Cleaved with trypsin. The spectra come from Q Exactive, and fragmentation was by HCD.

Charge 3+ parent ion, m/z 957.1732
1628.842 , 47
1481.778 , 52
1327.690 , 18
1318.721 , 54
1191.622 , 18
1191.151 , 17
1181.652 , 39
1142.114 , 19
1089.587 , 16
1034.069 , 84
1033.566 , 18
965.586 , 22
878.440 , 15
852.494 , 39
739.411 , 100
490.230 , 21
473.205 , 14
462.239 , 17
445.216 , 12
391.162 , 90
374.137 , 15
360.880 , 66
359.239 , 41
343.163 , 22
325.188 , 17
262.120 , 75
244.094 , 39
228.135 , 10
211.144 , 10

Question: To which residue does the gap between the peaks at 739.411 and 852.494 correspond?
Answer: The gap equals 113.083 and corresponds to leucine or isoleucine (L/I), which has a residue mass of 113.084.

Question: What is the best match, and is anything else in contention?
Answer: FNEVVSQPINLFYHTDLLPAPDIAR [confident, 99%]

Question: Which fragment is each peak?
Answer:
  211.144 PI internal
  228.135 IN internal
  244.094 NE internal
  262.120 b(2)
  325.188 PIN internal
  343.163 NEV internal
  359.239 y(3)
  374.137 b(3)-NH3
  391.162 b(3)
  462.239 a(4)
  473.205 b(4)-NH3
  490.230 b(4)
  739.411 y(7)
  852.494 y(8)
  965.586 y(9)
  1033.566 y(18)++
  1181.652 y(11)
  1318.721 y(12)
  1481.778 y(13)
  1628.842 y(14)

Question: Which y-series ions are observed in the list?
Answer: y3, y7, y8, y9, y11, y12, y13, y14 and y18.

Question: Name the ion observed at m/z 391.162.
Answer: The signal at m/z 391.162 is annotated b(3): the first 3 residues (FNE), charge 1+.